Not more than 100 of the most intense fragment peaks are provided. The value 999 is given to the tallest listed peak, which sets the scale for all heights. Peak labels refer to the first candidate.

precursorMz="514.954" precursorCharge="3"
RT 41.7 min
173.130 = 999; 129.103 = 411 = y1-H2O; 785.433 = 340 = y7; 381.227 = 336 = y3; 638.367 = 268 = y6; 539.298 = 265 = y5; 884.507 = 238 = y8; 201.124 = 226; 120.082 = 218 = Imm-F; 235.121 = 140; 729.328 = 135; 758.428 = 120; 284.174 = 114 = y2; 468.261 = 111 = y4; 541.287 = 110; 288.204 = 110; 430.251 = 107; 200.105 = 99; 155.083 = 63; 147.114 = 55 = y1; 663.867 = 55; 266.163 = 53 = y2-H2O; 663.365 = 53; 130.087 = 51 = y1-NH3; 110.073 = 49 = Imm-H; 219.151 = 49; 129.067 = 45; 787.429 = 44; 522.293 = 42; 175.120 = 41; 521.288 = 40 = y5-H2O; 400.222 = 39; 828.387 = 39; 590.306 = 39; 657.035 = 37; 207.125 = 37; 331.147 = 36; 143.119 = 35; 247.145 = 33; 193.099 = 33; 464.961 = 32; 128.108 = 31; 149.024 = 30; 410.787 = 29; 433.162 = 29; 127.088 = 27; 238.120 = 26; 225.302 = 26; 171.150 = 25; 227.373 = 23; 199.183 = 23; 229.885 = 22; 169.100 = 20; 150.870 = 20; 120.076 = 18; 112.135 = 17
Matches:
1. FHVFKVFVASPHK (prob. 85%)
2. anything else (prob. 15%)
Chemical formula: C77H111N19O15 | Monoisotopic mass: 1541.8507 Da | Explained intensity: 45% | Backbone bonds with an ion: 8 of 12 | Observed mass: 1541.840 Da | Residues whose order the peaks leave open: F1-K5

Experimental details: Organism: Homo sapiens. MS/MS fragmentation: HCD.